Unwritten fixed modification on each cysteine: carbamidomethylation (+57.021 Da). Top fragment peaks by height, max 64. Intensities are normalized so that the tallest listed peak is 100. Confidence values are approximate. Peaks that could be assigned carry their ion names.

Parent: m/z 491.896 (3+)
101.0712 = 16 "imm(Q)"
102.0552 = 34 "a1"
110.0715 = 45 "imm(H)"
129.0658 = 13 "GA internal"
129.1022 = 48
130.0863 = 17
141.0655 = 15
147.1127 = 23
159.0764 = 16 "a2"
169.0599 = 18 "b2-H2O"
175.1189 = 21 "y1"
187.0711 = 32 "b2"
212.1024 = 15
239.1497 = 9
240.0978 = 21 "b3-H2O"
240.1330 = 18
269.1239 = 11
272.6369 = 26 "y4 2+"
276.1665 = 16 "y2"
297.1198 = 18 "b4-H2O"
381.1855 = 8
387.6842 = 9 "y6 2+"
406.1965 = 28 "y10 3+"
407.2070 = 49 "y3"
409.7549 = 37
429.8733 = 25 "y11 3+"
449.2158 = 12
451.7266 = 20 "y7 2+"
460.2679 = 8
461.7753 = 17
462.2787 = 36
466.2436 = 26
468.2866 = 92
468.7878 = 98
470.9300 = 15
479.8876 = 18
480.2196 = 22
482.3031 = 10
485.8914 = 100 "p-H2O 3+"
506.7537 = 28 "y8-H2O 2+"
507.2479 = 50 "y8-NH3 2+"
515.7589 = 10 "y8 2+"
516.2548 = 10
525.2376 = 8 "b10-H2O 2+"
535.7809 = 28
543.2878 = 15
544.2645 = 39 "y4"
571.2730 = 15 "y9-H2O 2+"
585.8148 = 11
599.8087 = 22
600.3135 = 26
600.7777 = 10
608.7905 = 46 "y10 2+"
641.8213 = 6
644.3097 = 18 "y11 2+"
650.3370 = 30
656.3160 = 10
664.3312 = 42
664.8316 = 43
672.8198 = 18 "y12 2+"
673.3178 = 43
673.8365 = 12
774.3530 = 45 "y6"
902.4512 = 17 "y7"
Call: EGAGEQKTEHMTR
Estimated probability: 0.99
Also possible: none in contention
Mods: none
Formula: C58H96N20O23S
Share of listed intensity explained: 48%
From protein: Interleukin enhancer-binding factor 3 (ILF3, Q12906)
Location: 75-87
Species: Homo sapiens

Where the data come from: Species: Homo sapiens. The study asks how miR-625-3p causes oxaliplatin resistance in colorectal cancer cells. HCT116 cells with doxycycline-inducible miR-625-3p or control shRNA were treated or not with 16 µM oxaliplatin. They were compared by triple-SILAC proteome and phosphoproteome profiling in two parallel experiments of three labelled conditions, each done in triplicate. Experimental condition: strain: HCT116; material: cells; medium: SILAC RPMI 1640 with dialysed fetal bovine serum; method: triple SILAC, Q Exactive DDA Top12 proteome. Digested with trypsin. MS2 fragmentation method: HCD.